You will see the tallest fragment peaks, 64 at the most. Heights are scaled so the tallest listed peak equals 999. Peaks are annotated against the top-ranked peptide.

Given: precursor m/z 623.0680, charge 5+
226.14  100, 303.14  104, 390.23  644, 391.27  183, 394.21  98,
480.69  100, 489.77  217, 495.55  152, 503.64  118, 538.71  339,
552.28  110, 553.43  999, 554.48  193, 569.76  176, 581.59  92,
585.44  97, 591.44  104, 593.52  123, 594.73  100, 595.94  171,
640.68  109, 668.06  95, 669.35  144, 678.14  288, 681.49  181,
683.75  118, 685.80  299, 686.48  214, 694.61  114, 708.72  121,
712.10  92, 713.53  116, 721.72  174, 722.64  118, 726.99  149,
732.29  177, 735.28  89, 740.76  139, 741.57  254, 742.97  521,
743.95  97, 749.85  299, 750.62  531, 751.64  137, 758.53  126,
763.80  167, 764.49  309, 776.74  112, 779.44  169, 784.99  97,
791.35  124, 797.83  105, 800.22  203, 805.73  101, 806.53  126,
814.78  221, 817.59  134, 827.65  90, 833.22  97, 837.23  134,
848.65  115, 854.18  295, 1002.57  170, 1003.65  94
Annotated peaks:
303.14,y2
390.23,y3 or b3
538.71,b14(3+)
553.43,y4
554.48,y4 13C
681.49,y5
742.97,b13(2+)
749.85,y13(2+)
814.78,y14(2+)
Best hit: C(+57.02)DNC(+57.02)RRPGAEPGNEGSTAHSYNQYSQR - 90%
Calculated monoisotopic mass: 3110.3067 Da | Precursor mass error: -1.0 ppm | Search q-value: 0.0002 | Precursor neutral mass: 3110.304 Da | Order taken from the database: C1-N13, G15-N22, Y24-S25, Q26-R27

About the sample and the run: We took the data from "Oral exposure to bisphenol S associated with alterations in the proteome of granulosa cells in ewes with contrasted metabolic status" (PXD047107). The sample analysed here came from Ovis aries. Sample conditions: strain: Ile-de-France; material: granulosa cells from preovulatory follicles; fraction: gel band 1. The proteins had been digested by trypsin. Source instrument: LTQ Orbitrap Velos. Fragments were measured at unit resolution, so match them within 0.5 m/z.